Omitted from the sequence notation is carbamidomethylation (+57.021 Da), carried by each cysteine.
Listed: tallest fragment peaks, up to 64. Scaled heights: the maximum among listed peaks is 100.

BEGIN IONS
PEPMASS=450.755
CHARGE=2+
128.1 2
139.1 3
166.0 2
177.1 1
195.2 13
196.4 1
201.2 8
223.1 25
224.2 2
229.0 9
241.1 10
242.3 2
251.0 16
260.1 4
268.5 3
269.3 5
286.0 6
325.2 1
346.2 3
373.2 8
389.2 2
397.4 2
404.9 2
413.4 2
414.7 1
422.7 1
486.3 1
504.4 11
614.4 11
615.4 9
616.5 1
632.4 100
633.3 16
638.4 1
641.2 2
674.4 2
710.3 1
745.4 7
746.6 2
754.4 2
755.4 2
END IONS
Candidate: [Acetyl]-LLQDELK
Assignment confidence: 0.80
Neutral mass: 899.495 Da
Annotation:
a1	128.1
a2	241.1
b2-18	251.0
y2	260.1
b2	269.3
y6^2	373.2
y3	389.2
b3	397.4
y4	504.4
y5-18	614.4
y5	632.4
y5 iso1	633.3
y6	745.4
y6 iso1	746.6

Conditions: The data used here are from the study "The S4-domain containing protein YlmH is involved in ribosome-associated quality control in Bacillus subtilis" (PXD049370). Derived from Bacillus subtilis subsp. subtilis str. 168. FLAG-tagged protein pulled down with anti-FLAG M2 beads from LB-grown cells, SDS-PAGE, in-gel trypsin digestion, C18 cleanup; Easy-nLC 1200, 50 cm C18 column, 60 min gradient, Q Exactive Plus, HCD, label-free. Peptides were produced with trypsin as the protease. Recorded on Q Exactive Plus. MS2 resolution: low (0.5 m/z tolerance).